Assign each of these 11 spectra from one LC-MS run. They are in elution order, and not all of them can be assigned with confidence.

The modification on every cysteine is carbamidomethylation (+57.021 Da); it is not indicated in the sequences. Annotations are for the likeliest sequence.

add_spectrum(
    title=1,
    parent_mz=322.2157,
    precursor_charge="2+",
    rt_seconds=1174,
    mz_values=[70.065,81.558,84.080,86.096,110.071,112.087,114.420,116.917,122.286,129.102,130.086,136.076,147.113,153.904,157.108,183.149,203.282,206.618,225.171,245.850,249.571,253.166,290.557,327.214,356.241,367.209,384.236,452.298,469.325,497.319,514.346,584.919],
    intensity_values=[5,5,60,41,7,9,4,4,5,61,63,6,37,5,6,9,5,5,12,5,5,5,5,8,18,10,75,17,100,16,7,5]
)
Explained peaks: none
Proposed peptide: no peptide assigned
Precursor neutral mass: 642.417 Da

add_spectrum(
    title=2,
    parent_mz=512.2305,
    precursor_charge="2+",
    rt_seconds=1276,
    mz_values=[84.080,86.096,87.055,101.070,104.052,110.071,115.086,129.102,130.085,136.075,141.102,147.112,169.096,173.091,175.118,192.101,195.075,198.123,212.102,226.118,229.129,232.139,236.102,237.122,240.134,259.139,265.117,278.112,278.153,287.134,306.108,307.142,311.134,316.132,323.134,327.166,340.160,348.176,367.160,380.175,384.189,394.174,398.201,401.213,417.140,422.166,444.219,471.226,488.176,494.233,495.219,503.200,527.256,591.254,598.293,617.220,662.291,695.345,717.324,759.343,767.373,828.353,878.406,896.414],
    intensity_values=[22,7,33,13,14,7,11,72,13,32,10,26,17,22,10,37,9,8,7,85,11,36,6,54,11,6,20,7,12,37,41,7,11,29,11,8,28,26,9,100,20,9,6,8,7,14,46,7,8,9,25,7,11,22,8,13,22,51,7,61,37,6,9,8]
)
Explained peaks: none
Proposed peptide: no reliable match
Precursor neutral mass: 1022.446 Da

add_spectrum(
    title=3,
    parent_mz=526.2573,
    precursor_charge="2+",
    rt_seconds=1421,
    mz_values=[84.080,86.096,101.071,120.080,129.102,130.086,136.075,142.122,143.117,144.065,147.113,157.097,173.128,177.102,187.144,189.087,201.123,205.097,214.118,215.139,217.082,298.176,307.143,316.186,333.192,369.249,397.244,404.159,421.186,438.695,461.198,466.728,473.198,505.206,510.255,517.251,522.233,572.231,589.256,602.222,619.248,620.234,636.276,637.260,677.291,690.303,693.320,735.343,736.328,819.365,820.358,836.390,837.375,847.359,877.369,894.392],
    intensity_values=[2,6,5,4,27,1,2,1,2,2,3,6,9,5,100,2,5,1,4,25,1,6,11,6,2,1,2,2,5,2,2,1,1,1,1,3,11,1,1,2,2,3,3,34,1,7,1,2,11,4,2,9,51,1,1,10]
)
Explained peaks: none
Proposed peptide: none found
Precursor neutral mass: 1050.500 Da
Several fragments fit a peptide of similar m/z: TITVNTNCK (2+, m/z 525.76): y1 = 147.11 | b2 = 215.14 | y2 = 307.14 | b3 = 316.19 | y3 = 421.19 | y4 = 522.23 | y5 = 636.28 | y6 = 735.34 | y7 = 836.39

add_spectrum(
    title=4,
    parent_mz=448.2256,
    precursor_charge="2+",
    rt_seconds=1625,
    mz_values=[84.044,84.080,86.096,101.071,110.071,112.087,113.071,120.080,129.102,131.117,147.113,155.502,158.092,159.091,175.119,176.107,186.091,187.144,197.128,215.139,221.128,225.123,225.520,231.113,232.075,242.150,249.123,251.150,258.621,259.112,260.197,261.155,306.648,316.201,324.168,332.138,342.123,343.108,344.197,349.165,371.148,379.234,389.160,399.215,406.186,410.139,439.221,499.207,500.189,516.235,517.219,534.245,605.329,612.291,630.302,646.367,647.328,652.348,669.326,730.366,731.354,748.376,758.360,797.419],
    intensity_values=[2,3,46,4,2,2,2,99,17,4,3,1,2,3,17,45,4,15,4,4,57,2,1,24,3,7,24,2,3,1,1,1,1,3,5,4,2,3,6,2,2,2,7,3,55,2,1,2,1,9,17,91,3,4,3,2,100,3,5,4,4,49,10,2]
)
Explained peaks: none
Proposed peptide: none found
Precursor neutral mass: 894.437 Da

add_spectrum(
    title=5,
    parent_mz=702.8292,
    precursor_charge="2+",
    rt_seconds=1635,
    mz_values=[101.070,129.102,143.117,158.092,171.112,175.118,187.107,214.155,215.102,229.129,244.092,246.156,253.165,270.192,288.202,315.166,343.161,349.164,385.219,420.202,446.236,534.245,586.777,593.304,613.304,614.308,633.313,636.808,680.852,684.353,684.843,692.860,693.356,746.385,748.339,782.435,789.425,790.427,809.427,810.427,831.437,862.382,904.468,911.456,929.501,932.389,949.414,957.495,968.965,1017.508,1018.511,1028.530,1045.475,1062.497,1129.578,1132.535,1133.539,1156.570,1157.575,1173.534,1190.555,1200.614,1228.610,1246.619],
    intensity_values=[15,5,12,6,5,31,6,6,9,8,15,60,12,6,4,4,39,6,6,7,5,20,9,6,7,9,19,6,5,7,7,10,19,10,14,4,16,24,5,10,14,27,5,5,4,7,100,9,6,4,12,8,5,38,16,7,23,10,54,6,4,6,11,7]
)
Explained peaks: none
Proposed peptide: no confident match
Precursor neutral mass: 1403.644 Da
Several fragments fit a peptide of similar m/z: LRDNNPVFAEAR (2+, m/z 701.36): y1 = 175.12 | y2 = 246.16 | b2 = 270.19 | b3 = 385.22 | y4 = 446.24 | y5 = 593.30 | b5 = 613.30 | y7 = 789.43 | b7 = 809.43 | y9 = 1017.51 | y10 = 1132.54 | b10 = 1156.57

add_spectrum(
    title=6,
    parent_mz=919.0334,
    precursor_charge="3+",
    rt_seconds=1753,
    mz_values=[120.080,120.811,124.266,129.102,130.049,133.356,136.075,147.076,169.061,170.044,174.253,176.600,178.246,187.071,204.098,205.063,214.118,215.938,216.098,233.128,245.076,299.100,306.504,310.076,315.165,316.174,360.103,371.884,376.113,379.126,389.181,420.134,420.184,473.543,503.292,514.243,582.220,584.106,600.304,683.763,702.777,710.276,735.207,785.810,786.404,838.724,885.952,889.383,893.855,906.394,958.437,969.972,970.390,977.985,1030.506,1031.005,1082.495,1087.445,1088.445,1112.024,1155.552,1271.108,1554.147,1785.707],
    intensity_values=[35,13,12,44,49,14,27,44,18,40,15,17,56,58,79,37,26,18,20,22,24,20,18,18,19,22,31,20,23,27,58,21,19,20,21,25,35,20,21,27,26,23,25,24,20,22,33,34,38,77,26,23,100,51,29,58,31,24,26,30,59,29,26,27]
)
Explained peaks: imm(F) = 120.08 | b2²⁺ = 129.10 | y1-NH3 = 130.05 | imm(Y) = 136.08 | y1 = 147.08 | y2-NH3 = 187.07 | y2 = 204.10 | DED internal = 360.10 | SSGM(+15.99) internal = 379.13 | QPY internal = 389.18 | FGSQ internal = 420.18 | y6 = 582.22 | b5 = 600.30 | b11²⁺ = 683.76 | y7 = 710.28 | b13²⁺ = 785.81 | y9-CH4SO = 906.39 | y9 = 970.39 | b18²⁺ = 1087.45 | b15 = 1785.71
Proposed peptide: KKDNNMEM(+15.99)DEDFGSQPYQSSGM(+15.99)GQ
Certainty: possible, 55%
Also possible: KKDNNM(+15.99)EMDEDFGSQPYQSSGM(+15.99)GQ, unlikely, 35%
Organism: Prevotella intermedia; Precursor neutral mass: 2754.078 Da

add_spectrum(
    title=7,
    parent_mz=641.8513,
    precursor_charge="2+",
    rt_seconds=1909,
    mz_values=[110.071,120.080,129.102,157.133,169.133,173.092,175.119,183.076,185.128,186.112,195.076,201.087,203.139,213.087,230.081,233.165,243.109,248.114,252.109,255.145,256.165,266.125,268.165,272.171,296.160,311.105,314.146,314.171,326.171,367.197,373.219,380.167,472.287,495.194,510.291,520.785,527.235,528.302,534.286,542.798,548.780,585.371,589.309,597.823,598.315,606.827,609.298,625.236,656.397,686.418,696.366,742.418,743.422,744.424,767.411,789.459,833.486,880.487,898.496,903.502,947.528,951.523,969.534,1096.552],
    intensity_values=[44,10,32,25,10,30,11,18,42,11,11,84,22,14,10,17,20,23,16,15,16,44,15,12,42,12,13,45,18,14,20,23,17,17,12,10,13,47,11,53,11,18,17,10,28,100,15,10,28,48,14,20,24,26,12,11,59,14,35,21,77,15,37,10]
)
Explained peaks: none
Proposed peptide: unassigned
Precursor neutral mass: 1281.688 Da

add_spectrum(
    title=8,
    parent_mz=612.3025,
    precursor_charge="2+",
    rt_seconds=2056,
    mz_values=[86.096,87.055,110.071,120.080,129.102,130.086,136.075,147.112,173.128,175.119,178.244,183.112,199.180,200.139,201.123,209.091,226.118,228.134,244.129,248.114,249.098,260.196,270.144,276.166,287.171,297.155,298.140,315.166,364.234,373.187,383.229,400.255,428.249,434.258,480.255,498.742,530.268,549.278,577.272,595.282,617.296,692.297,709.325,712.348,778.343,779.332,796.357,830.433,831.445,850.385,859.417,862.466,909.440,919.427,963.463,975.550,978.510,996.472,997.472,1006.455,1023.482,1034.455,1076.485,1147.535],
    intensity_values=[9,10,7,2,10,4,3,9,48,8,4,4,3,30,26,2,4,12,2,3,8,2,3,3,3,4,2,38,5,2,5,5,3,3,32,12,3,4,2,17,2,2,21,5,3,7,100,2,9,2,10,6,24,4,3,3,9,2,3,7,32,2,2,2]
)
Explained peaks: none
Proposed peptide: no peptide assigned
Precursor neutral mass: 1222.590 Da
Several fragments fit a peptide of similar m/z: LLHFYDSSIK (2+, m/z 611.82): y1 = 147.11 | y2 = 260.20 | b3 = 364.23 | y4 = 434.26 | y6 = 712.35 | y7 = 859.42 | b8 = 963.46 | y8 = 996.47

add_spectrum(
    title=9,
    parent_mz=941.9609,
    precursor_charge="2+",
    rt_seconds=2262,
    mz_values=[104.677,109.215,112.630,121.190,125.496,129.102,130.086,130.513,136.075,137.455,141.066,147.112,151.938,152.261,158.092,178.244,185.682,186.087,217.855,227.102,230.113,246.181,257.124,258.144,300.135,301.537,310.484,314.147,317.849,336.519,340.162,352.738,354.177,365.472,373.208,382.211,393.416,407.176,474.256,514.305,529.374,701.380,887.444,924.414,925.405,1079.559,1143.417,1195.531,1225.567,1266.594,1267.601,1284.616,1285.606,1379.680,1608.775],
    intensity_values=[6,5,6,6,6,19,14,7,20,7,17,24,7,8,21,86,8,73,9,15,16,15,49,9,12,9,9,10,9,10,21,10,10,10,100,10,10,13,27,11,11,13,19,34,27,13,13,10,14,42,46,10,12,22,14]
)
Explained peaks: none
Proposed peptide: unknown
Precursor neutral mass: 1881.907 Da

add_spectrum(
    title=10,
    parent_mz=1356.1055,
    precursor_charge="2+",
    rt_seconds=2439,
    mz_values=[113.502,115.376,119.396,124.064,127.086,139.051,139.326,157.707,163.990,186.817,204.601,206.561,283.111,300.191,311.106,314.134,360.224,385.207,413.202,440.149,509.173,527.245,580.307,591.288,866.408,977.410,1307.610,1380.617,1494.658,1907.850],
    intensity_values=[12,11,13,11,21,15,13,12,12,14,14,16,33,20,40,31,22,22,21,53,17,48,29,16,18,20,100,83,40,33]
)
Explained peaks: none
Proposed peptide: no peptide assigned
Precursor neutral mass: 2710.196 Da

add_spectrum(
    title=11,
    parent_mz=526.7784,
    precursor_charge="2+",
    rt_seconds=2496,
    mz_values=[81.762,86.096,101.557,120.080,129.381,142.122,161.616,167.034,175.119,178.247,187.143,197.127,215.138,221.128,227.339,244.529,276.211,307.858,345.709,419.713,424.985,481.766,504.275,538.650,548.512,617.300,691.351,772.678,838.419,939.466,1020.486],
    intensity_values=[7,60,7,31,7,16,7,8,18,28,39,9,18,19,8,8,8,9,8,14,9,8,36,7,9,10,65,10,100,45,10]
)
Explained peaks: none
Proposed peptide: unknown
Precursor neutral mass: 1051.542 Da

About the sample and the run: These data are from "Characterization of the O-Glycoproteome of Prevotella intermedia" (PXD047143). The origin of the sample is Prevotella intermedia ATCC 25611 = DSM 20706. Recorded for this sample: strain: ATCC 25611. The protease used was trypsin. Spectra from Orbitrap Fusion Lumos.